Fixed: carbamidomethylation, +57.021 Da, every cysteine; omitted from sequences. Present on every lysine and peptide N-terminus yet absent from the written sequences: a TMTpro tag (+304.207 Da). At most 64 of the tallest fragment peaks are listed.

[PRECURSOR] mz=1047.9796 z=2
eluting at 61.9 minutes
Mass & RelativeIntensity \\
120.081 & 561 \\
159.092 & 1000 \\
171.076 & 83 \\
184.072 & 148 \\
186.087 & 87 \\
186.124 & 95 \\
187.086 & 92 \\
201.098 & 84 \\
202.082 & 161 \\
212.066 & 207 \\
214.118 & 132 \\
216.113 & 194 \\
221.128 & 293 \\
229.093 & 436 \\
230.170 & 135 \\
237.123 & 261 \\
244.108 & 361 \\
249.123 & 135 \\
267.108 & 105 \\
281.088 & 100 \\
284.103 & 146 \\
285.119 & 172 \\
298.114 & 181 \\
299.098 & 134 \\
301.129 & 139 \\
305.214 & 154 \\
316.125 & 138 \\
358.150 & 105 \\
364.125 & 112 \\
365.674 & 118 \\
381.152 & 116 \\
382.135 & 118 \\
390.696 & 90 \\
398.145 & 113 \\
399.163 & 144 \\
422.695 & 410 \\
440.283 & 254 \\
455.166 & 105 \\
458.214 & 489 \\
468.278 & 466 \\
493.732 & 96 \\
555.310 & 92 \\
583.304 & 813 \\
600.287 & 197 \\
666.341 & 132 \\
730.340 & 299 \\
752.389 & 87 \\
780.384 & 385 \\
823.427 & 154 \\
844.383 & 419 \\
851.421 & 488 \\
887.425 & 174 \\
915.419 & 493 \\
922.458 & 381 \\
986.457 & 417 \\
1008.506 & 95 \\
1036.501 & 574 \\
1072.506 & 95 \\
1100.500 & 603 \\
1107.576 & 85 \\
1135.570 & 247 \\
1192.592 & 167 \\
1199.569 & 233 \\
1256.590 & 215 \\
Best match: YDM[+15.9949]NAANVGWNNSTFA, 99%
Formula: C85[13C]7H132N22[15N]2O30S
Monoisotopic mass: 2093.9437 Da
Explained intensity: 61%
Backbone bonds with an ion: 10 of 15
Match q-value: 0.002
Species: Homo sapiens
Residues whose order the peaks leave open: W10-T14, F15-A16
Peak identities:
- 237.123: y2
- 468.278: b1
- 583.304: b2
- 730.340: b3
- 844.383: b4
- 915.419: b5
- 986.457: b6
- 1100.500: b7
- 1199.569: b8
- 1256.590: b9
- 666.341: b3-CH4SO
- 780.384: b4-CH4SO
- 851.421: b5-CH4SO
- 922.458: b6-CH4SO
- 1036.501: b7-CH4SO
- 1135.570: b8-CH4SO
- 1192.592: b9-CH4SO
- 440.283: a1
- 555.310: a2
- 887.425: a5
- 1072.506: a7
- 298.114: NNS-H2O internal
- 316.125: NNS internal
- 358.150: GWN internal
- 120.081: imm(F)
- 159.092: imm(W)
- 305.214: intact tag

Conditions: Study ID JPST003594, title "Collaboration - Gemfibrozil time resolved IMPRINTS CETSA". Species of origin: Homo sapiens. Experimental condition: strain: PC3; fraction: 7. Protease: trypsin. Measured on Q Exactive (HCD).